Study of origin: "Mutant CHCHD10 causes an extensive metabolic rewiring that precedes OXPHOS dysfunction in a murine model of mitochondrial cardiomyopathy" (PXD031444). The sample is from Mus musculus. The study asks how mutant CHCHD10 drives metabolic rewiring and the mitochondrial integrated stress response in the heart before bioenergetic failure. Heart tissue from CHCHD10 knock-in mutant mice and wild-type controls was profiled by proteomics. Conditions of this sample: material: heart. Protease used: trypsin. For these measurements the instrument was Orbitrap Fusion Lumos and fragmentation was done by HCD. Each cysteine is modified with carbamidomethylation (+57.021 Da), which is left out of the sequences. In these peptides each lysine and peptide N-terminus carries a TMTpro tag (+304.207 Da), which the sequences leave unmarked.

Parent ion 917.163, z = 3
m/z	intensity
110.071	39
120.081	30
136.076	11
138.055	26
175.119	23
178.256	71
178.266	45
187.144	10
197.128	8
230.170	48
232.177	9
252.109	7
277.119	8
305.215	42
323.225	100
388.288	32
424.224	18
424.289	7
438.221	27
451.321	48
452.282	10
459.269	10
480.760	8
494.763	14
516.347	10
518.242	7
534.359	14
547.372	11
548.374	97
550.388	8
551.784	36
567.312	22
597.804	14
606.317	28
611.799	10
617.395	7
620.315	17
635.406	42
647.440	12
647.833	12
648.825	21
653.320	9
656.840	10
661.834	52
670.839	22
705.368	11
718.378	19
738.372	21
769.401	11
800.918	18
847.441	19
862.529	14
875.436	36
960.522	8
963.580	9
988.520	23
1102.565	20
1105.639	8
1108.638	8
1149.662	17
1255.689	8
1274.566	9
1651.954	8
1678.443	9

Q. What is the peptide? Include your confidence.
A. FN[+0.9840]GGGHINHTIFWTNLSPK
Estimated confidence: 0.99
Not ruled out: none

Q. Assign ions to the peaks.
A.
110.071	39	imm(H)
120.081	30	imm(F)
136.076	11	none
138.055	26	none
175.119	23	none
178.256	71	none
178.266	45	none
187.144	10	none
197.128	8	none
230.170	48	none
232.177	9	none
252.109	7	int NH
277.119	8	none
305.215	42	intact tag
323.225	100	none
388.288	32	none
424.224	18	none
424.289	7	a1
438.221	27	b6^2
451.321	48	y1
452.282	10	b1
459.269	10	none
480.760	8	none
494.763	14	b7^2
516.347	10	none
518.242	7	none
534.359	14	none
547.372	11	none
548.374	97	y2
550.388	8	none
551.784	36	b8^2
567.312	22	b2
597.804	14	none
606.317	28	b3-H2O
611.799	10	b9-NH3^2
617.395	7	y3-H2O
620.315	17	b9^2
635.406	42	y3
647.440	12	none
647.833	12	none
648.825	21	none
653.320	9	none
656.840	10	none
661.834	52	b10-H2O^2
670.839	22	b10^2
705.368	11	none
718.378	19	b11-H2O^2
738.372	21	b5
769.401	11	none
800.918	18	b12^2
847.441	19	a6
862.529	14	y5
875.436	36	b6
960.522	8	a7
963.580	9	y6
988.520	23	b7
1102.565	20	b8
1105.639	8	none
1108.638	8	none
1149.662	17	y7
1255.689	8	none
1274.566	9	none
1651.954	8	none
1678.443	9	none

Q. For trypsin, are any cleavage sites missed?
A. There are none.

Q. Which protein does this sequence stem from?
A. Superoxide dismutase [Mn], mitochondrial (Sod2, P09671), residues 90 to 108.

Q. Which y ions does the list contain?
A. y1, y2, y3, y5, y6 and y7.

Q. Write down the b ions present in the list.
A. b1, b2, b5, b6, b7, b8, b9, b10 and b12.